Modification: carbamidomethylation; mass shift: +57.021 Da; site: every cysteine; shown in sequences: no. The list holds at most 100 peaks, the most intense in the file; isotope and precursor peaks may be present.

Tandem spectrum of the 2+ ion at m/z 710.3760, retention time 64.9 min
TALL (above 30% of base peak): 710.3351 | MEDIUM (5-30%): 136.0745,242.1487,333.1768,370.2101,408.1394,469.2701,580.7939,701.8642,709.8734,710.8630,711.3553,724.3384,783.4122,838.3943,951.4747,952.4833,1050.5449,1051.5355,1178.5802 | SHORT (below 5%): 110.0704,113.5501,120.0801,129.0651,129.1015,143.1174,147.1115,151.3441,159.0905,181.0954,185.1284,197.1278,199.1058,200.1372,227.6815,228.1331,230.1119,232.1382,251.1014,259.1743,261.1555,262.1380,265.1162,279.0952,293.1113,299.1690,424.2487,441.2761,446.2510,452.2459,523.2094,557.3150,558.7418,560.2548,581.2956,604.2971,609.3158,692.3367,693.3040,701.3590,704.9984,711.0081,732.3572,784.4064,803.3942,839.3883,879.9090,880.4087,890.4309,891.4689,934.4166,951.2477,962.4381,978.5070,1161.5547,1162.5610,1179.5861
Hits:
#1 AGLQVLNDYLADK [99%]
Mods: none | Molecular formula: C63H102N16O21 | Theoretical neutral mass: 1418.7405 Da | Precursor error: -2.2 ppm | Intensity explained: 43% | Bonds covered: 11 of 12 | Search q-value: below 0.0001 | Protein's organism: Homo sapiens | Specificity: one end was not made by the enzyme | Order not fixed by the main ion series: A1-G2
Fragment matches: y1 at 147.11, y2 at 262.14, y3 at 333.18, y4 at 446.25, y5 at 609.32, y6 at 724.34, y7 at 838.39, y8 at 951.47, y9 at 1050.54, y10 at 1178.58, b2 at 129.07, b3 at 242.15, b4 at 370.21, b5 at 469.27, y1-H2O at 129.10, y10-NH3 at 1161.55, y10-H2O 2+ at 580.79, b5-NH3 at 452.25, a5 at 441.28, prec-H2O 2+ at 701.36, prec-NH3 2+ at 701.86, int(LA) at 185.13, int(QV-CO) at 200.14, int(QV) at 228.13, int(DY-CO) at 251.10, int(DY) at 279.10, int(GLQ) at 299.17, Imm-Y at 136.07, y10-H2O 2+ isotope at 581.30, y8 isotope at 952.48, y10-NH3 isotope at 1162.56, y10 isotope at 1179.59

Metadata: The analysed material came from Homo sapiens. Sample details: material: colon biopsy tissue; clinical group: severe ulcerative colitis; treatment: none (no infliximab history). The digest was prepared with trypsin. Acquired on Orbitrap Exploris 480 with HCD.